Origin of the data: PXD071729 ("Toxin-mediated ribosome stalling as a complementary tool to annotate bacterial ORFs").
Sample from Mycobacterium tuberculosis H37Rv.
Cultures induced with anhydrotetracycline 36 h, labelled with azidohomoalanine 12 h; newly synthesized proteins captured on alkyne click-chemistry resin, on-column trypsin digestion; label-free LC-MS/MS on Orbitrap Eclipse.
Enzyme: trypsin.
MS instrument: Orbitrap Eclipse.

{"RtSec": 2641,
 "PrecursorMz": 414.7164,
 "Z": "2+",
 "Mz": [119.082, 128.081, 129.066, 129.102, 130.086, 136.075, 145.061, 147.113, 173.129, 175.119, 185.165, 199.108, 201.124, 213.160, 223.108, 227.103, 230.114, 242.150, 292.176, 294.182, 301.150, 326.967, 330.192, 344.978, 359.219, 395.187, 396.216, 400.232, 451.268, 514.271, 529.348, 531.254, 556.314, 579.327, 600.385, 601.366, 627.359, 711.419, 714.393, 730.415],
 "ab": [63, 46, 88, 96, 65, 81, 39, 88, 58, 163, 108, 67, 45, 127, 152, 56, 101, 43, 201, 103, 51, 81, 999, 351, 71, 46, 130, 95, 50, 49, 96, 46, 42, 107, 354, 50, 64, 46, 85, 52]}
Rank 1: SGQYVFK (confidence 90%)
Modified residues: none; Monoisotopic mass: 827.4178 Da; Precursor mass error: +0.6 ppm; Species: Mycobacterium tuberculosis; Order taken from the database: S1-G2, Y4-V5
Peaks accounted for:
y1-18 129.102
y1-17 130.086
imm Y 136.075
b2 145.061
y1 147.113
y2 294.182
y4 556.314